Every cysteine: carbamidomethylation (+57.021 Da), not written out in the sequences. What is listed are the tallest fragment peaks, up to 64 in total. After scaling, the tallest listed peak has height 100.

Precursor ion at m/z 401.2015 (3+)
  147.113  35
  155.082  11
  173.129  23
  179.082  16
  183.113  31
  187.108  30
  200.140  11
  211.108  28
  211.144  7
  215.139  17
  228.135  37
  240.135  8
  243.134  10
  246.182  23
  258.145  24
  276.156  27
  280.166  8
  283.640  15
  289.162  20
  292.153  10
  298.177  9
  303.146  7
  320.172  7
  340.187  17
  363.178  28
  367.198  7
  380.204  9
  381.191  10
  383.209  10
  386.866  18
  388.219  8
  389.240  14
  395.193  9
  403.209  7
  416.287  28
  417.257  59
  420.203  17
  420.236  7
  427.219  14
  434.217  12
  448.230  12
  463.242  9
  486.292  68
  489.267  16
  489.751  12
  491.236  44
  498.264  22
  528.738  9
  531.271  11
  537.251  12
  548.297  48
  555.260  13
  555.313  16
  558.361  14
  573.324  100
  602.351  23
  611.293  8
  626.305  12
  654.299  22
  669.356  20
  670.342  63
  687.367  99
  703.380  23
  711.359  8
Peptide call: (carb)-YRQYMNRK, 0.85 / other, 0.15
Error: +0.4 ppm | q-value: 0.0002 | Observed mass: 1200.583 Da | Order not fixed by the main ion series: N6-R7
Peaks accounted for:
  147.113  35 y1
  155.082  11 unassigned
  173.129  23 unassigned
  179.082  16 a1
  183.113  31 unassigned
  187.108  30 unassigned
  200.140  11 unassigned
  211.108  28 unassigned
  211.144  7 unassigned
  215.139  17 unassigned
  228.135  37 unassigned
  240.135  8 unassigned
  243.134  10 unassigned
  246.182  23 unassigned
  258.145  24 unassigned
  276.156  27 unassigned
  280.166  8 unassigned
  283.640  15 unassigned
  289.162  20 unassigned
  292.153  10 unassigned
  298.177  9 unassigned
  303.146  7 unassigned
  320.172  7 unassigned
  340.187  17 unassigned
  363.178  28 b2
  367.198  7 unassigned
  380.204  9 unassigned
  381.191  10 unassigned
  383.209  10 unassigned
  386.866  18 unassigned
  388.219  8 unassigned
  389.240  14 unassigned
  395.193  9 unassigned
  403.209  7 unassigned
  416.287  28 unassigned
  417.257  59 y3
  420.203  17 unassigned
  420.236  7 unassigned
  427.219  14 unassigned
  434.217  12 unassigned
  448.230  12 int. RQY
  463.242  9 a3
  486.292  68 unassigned
  489.267  16 unassigned
  489.751  12 y7-NH3^2
  491.236  44 b3
  498.264  22 y7^2
  528.738  9 unassigned
  531.271  11 y4-NH3
  537.251  12 unassigned
  548.297  48 y4
  555.260  13 unassigned
  555.313  16 unassigned
  558.361  14 unassigned
  573.324  100 unassigned
  602.351  23 unassigned
  611.293  8 unassigned
  626.305  12 a4
  654.299  22 b4
  669.356  20 unassigned
  670.342  63 unassigned
  687.367  99 unassigned
  703.380  23 unassigned
  711.359  8 y5

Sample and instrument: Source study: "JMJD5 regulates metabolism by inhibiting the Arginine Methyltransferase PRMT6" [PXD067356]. The study covers Homo sapiens and Mus musculus. Experimental condition: genotype: JMJD5 wild type. Protein digestion was performed with trypsin. MS instrument: Orbitrap Fusion Lumos | fragmentation: HCD.